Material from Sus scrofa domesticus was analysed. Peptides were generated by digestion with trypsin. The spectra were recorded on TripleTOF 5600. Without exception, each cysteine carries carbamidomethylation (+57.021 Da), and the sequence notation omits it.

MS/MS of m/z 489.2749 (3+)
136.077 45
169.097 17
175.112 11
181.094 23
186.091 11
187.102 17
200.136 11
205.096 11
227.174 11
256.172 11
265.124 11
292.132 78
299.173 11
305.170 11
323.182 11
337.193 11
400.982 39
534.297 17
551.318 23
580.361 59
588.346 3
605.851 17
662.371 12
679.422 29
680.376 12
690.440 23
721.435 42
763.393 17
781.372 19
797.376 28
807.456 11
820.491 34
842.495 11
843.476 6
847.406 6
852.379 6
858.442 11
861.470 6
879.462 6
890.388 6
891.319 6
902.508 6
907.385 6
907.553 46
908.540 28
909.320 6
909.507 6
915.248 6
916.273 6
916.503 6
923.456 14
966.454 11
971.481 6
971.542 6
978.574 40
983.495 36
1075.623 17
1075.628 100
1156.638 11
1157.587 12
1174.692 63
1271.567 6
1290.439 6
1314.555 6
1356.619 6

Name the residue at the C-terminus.
R (arginine).

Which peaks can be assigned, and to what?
{"721.435": "y6", "820.491": "y7", "907.553": "y8", "978.574": "y9", "1075.628": "y10", "1174.692": "y11", "292.132": "b2", "534.297": "y4-NH3", "136.077": "Y immonium"}

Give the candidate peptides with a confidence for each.
YQVPASVGLTFKR (prob. 0.95)

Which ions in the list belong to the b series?
b2.

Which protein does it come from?
Uncharacterized protein (A0A8D1BD12), residues 966 to 978 (other genes whose proteins hold it: 11).

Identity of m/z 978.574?
Assignment for m/z 978.574: y9, i.e. the last 9 residues (ASVGLTFKR), charge 1+.